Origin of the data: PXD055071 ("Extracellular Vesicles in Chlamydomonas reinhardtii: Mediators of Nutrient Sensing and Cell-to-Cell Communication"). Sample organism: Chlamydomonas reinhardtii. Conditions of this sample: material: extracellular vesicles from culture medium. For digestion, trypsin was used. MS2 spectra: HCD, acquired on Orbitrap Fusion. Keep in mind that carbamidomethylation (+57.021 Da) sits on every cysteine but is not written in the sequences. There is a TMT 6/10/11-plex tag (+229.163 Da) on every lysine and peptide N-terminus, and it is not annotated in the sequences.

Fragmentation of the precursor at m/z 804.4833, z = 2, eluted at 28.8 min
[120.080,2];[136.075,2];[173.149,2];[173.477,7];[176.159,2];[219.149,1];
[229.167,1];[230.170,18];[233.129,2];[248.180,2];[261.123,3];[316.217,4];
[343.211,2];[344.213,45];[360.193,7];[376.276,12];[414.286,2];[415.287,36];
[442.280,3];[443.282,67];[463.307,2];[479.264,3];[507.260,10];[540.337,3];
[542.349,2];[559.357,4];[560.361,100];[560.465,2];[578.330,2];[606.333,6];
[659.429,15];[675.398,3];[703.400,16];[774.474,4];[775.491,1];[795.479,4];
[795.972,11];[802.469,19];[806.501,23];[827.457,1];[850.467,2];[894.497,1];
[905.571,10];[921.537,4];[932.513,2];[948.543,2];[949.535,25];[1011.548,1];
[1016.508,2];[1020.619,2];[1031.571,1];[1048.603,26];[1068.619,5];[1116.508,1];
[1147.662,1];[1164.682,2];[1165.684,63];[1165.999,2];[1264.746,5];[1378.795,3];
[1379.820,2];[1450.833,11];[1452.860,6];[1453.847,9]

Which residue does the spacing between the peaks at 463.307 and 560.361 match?
Taking the difference yields 97.054, in agreement with proline (P), residue mass 97.053.

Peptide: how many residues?
10 residues in total.

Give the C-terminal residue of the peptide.
K, lysine.

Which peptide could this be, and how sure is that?
* NVPYVFVPSK, 99%

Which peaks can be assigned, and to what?
560.361 is y3, 443.282 is b2, 1165.684 is y8, 344.213 is b1, 415.287 is a2, 1048.603 is b7, 949.535 is b6, 806.501 is y5, 802.469 is b5, 230.170 is cleaved tag, 703.400 is b4, 659.429 is y4, 376.276 is y1, 795.972 is parent-NH3²⁺, 905.571 is y6, 507.260 is PYVF internal, 360.193 is VPY internal, 606.333 is PYVFV internal, 1068.619 is y7, 1264.746 is y9, 774.474 is a5, 316.217 is a1, 795.479 is parent-H2O²⁺, 921.537 is a6, 261.123 is PY internal, 540.337 is b3, 542.349 is y3-H2O, 463.307 is y2, 120.080 is immonium F, 932.513 is b6-NH3, 136.075 is immonium Y, 233.129 is PY-CO internal, 1031.571 is b7-NH3, 1147.662 is y8-H2O

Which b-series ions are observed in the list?
b1, b2, b3, b4, b5, b6 and b7.

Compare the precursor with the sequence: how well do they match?
Taking 804.4817 as the calculated m/z, the error equals +2.0 ppm.

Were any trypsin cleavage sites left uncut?
There are none.